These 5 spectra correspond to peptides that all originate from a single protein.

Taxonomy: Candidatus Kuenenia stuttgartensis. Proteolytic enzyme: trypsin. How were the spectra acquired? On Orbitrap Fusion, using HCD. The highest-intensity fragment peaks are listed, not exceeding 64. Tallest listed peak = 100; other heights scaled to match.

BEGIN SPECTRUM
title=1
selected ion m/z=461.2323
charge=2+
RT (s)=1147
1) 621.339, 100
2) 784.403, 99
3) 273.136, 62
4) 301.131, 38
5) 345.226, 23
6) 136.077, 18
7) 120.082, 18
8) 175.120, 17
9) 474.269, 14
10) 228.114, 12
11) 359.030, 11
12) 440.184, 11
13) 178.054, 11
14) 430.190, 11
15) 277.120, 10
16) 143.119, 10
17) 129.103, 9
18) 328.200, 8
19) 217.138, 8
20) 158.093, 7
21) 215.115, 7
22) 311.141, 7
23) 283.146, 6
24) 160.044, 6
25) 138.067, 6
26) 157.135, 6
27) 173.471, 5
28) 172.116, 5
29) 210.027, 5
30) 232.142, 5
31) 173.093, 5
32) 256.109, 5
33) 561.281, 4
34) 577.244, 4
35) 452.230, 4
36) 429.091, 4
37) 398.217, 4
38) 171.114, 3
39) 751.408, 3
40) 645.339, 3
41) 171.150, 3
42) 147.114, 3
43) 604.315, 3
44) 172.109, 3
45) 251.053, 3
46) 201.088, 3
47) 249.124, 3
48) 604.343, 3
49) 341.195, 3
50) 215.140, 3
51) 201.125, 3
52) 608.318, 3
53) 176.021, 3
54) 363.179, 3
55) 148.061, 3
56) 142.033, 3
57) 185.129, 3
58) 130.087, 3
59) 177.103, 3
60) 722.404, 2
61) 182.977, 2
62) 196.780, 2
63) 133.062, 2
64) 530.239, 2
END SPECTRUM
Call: HYFEIGR (prob. 99%)
Fragment ions:
mz,ion
120.082,imm F
136.077,imm Y
143.119,int(IG-CO)
158.093,y1-NH3
171.114,int(IG)
175.120,y1
215.115,y2-NH3
232.142,y2
249.124,int(FE-CO)
273.136,a2
277.120,int(FE)
283.146,int(YF-CO)
301.131,b2
311.141,int(YF)
328.200,y3-NH3
345.226,y3
430.190,b3-H2O
440.184,int(YFE)
452.230,parent-H2O 2+
474.269,y4
577.244,b4
604.315,y5-NH3
621.339,y5
784.403,y6

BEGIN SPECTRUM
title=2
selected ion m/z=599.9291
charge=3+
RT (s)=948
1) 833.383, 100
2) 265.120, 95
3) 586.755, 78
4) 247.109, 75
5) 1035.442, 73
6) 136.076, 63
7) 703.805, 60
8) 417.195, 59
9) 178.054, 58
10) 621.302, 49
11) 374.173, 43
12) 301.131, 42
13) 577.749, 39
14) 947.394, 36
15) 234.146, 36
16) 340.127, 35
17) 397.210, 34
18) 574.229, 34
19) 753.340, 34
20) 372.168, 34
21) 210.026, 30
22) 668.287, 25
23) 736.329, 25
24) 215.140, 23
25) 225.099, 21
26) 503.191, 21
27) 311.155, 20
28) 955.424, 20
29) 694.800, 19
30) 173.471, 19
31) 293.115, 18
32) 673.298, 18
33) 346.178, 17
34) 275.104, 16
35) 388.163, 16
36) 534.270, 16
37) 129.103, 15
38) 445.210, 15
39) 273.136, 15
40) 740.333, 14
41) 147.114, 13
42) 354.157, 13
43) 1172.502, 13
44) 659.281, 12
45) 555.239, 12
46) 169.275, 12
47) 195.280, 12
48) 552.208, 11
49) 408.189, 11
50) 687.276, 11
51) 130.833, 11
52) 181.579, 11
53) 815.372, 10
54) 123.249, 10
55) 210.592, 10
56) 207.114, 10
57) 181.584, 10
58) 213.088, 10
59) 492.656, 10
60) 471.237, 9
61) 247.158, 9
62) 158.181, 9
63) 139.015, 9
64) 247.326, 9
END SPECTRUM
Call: EYVAYHSDPDSHYSK (prob. 99%)
Fragment ions:
mz,ion
129.103,y1-H2O
136.076,imm Y
147.114,y1
213.088,int(DP)
225.099,int(HS)
234.146,y2
265.120,a2
273.136,int(YH-CO)
275.104,b2-H2O
293.115,b2
301.131,int(YH)
311.155,y5 2+
340.127,int(HSD)
372.168,int(AYH)
374.173,b3-H2O
388.163,int(YHS)
397.210,y3
408.189,y7-H2O 2+
417.195,y7 2+
445.210,b4-H2O
471.237,int(VAYH)
503.191,int(YHSD)
534.270,y4
577.749,y10-H2O 2+
586.755,y10 2+
621.302,y5
659.281,y11-H2O 2+
668.287,y11 2+
687.276,int(PDSHYS)
694.800,y12-H2O 2+
703.805,y12 2+
736.329,y6
753.340,y13 2+
815.372,y7-H2O
833.383,y7
947.394,b8-H2O
1035.442,y9
1172.502,y10

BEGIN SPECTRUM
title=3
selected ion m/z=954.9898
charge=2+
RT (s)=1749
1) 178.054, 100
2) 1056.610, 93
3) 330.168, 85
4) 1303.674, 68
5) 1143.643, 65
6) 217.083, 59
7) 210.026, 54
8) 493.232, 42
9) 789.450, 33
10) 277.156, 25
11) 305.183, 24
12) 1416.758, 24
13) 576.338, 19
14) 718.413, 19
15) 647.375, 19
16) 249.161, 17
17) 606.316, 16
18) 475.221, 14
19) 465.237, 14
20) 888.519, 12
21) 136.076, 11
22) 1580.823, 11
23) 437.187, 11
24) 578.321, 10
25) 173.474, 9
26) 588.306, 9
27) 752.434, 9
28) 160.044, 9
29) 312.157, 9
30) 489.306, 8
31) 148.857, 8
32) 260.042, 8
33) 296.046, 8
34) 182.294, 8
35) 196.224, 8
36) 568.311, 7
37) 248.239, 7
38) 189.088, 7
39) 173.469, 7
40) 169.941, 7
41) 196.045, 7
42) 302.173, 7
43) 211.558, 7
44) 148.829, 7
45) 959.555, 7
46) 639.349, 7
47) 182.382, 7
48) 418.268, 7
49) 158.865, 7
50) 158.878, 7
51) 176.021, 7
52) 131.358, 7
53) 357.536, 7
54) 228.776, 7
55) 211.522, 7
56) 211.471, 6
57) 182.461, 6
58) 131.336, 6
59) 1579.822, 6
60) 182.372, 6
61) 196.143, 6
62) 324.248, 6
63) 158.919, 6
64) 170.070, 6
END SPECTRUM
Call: SEIYLC(+57.02)SPAVAAASAITGK (prob. 99%)
Fragment ions:
mz,ion
136.076,imm Y
189.088,a2
217.083,b2
249.161,int(IY-CO)
277.156,int(IY)
302.173,a3
305.183,y3
312.157,b3-H2O
330.168,b3
418.268,y4
437.187,int(YLC(+57.02))
465.237,a4
475.221,b4-H2O
489.306,y5
493.232,b4
576.338,y6
578.321,a5
588.306,b5-H2O
606.316,b5
647.375,y7
718.413,y8
789.450,y9
888.519,y10
959.555,y11
1056.610,y12
1143.643,y13
1303.674,y14
1416.758,y15
1579.822,y16
1580.823,y16 isotope

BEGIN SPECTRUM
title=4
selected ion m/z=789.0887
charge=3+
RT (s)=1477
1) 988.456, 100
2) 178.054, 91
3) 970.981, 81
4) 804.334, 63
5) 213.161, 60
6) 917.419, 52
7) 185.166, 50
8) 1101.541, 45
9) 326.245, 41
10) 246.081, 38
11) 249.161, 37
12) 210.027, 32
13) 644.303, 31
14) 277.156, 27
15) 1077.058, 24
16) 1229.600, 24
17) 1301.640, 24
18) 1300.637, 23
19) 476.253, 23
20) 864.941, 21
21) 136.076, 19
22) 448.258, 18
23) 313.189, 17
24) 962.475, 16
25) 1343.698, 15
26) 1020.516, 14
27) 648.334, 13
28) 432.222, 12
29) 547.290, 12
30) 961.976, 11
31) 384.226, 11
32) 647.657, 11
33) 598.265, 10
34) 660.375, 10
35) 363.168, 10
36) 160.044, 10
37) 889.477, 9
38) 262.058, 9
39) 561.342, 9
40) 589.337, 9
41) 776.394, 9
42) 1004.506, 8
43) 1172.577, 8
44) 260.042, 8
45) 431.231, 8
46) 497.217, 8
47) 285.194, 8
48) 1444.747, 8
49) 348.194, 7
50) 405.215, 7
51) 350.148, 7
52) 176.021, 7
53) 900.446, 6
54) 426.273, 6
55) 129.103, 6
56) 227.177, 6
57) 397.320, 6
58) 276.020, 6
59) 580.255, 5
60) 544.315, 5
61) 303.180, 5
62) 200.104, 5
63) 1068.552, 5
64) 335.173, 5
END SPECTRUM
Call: IVLVPDHFTPNKDIQSAQQSK (prob. 99%)
Fragment ions:
mz,ion
129.103,y1-H2O
185.166,a2
213.161,b2
326.245,b3
350.148,int(PDH)
497.217,int(PDHF)
598.265,int(PDHFT)
648.334,y6
776.394,y7
864.941,y15 2+
889.477,y8
961.976,y17-H2O 2+
962.475,y17-NH3 2+
970.981,y17 2+
1004.506,y9
1020.516,y18 2+
1068.552,y19-NH3 2+
1077.058,y19 2+
1343.698,y12
1444.747,y13
Another precursor seems to contribute: YLAGAIAIC(+57.02)PDEAGR [z=2] - b2 277.156, y3 303.180, b3 348.194, b4 405.215, y4 432.222, b5 476.253, b6 589.337, y6 644.303, b7 660.375, y7 804.334, y8 917.419, y9 988.456, y10 1101.541, y11 1172.577, y12 1229.600, y13 1300.637

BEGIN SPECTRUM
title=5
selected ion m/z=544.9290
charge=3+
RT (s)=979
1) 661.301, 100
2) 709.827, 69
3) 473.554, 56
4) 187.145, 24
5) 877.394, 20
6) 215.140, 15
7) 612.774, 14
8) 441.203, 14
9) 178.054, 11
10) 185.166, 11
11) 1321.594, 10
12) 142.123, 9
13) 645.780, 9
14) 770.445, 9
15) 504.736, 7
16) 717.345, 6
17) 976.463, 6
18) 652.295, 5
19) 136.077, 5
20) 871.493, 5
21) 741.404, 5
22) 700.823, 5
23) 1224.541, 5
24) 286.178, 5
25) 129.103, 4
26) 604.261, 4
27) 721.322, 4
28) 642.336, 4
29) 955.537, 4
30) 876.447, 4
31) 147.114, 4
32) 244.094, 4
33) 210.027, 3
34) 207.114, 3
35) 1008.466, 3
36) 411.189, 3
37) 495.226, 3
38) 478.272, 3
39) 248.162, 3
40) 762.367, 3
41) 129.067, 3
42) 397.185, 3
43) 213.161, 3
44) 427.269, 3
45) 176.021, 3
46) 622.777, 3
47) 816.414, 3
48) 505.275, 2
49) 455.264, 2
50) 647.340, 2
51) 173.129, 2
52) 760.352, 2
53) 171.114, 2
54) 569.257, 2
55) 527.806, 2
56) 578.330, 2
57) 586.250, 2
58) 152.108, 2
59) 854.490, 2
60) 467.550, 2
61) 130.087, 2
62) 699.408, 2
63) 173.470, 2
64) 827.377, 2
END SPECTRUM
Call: ITPPSEMRPESC(+57.02)TK (prob. 99%)
Fragment ions:
mz,ion
129.103,y1-H2O
130.087,y1-NH3
147.114,y1
187.145,a2
215.140,b2
248.162,y2
411.189,int(PPSE)
441.203,y11 3+
473.554,y12 3+
478.272,b5-H2O
495.226,y4
504.736,y8 2+
569.257,y9 2+
604.261,y10-NH3 2+
612.774,y10 2+
652.295,y11-H2O 2+
661.301,y11 2+
700.823,y12-H2O 2+
709.827,y12 2+
721.322,y6
760.352,y13 2+
1008.466,y8
1224.541,y10
1321.594,y11

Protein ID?
3-isopropylmalate dehydratase large subunit (leuC, Q1Q122, Kuenenia stuttgartiensis).

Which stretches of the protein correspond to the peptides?
IVLVPDHFTPNKDIQSAQQSK (67-87), HYFEIGR (100-106), EYVAYHSDPDSHYSK (252-266), SEIYLCSPAVAAASAITGK (401-419), ITPPSEMRPESCTK (420-433).

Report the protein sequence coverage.
Coverage by residue: 76 of 437 (17%).